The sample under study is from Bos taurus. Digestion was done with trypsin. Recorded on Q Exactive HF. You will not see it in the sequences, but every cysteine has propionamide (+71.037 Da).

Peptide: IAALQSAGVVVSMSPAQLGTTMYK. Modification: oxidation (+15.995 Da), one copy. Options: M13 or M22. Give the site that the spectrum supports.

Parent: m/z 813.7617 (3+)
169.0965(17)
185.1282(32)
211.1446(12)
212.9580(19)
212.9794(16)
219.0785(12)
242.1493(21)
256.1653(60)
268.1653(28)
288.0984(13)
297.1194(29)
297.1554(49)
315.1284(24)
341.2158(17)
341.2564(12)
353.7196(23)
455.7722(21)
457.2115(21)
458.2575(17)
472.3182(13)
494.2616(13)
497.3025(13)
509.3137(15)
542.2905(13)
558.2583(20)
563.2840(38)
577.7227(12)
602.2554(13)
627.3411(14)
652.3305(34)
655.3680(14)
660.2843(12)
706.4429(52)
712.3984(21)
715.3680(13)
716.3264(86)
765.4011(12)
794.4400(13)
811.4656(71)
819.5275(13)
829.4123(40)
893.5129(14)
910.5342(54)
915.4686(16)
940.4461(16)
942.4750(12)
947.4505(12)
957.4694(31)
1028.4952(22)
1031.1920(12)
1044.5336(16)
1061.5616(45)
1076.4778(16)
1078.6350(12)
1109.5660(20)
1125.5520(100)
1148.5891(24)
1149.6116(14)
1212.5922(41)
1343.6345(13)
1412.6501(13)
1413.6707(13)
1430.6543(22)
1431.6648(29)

The site that agrees with y6 at 716.3264, y10 at 1125.5520 and y11 at 1212.5922 is M22 and not M13. The location is M22: IAALQSAGVVVSMSPAQLGTTM(+15.99)YK.

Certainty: high, 99%
What each peak is:
1125.5520	y10
716.3264	y6
811.4656	b9
256.1653	b3
910.5342	b10
297.1554	int. PAQ
1061.5616	y10-CH4SO
1212.5922	y11
829.4123	y7
563.2840	y10(2+)
652.3305	y6-CH4SO
185.1282	b2
957.4694	y8
1431.6648	y13 iso1
1148.5891	y11-CH4SO
1430.6543	y13
242.1493	int. LQ
457.2115	y3
712.3984	b8
558.2583	y4
169.0965	int. PA
940.4461	y8-NH3
893.5129	b10-NH3
1412.6501	y13-H2O
497.3025	b5
494.2616	y4-CH4SO
794.4400	b9-NH3
1343.6345	y12
219.0785	int. SM